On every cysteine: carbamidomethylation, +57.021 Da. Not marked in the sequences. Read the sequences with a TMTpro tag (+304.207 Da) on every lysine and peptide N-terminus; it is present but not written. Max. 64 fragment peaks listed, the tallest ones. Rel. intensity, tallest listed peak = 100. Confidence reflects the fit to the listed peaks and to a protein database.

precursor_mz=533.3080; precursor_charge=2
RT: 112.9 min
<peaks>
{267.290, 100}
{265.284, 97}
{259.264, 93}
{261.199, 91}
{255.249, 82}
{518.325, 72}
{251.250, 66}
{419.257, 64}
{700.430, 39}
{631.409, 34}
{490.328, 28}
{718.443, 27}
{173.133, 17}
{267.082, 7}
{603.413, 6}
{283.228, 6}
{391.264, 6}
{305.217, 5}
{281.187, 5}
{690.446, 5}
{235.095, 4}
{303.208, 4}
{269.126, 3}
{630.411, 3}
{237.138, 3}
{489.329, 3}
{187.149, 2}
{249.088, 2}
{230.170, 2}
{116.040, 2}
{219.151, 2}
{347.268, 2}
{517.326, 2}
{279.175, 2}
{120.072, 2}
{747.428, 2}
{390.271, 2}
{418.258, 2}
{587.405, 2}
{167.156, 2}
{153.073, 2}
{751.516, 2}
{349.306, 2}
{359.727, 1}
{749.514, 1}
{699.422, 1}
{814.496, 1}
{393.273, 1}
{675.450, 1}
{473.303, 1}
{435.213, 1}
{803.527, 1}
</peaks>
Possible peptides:
- NVLSLTD [45%]
- NVISITD [45%]
Neutral mass: 1064.601 Da
Explained peaks (first sequence): 235.095 -> y2+; 435.213 -> y4+; 419.257 -> b1+; 518.325 -> b2+; 631.409 -> b3+; 718.443 -> b4+; 700.430 -> b4-H2O+; 814.496 -> b5-NH3+; 391.264 -> a1+; 490.328 -> a2+; 603.413 -> a3+; 690.446 -> a4+; 305.217 -> tag ion

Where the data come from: The origin of the sample is Cricetulus griseus. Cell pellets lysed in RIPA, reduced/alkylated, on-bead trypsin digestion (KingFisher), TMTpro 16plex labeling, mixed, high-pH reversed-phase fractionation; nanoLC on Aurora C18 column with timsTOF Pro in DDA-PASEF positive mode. Sample conditions: run type: fraction series; strain: CHO-K1 GS; material: cells; extract: tryptic peptides, high pH reversed-phase fraction; fraction: fraction 2. The protease here was trypsin. Which instrument? timsTOF Pro.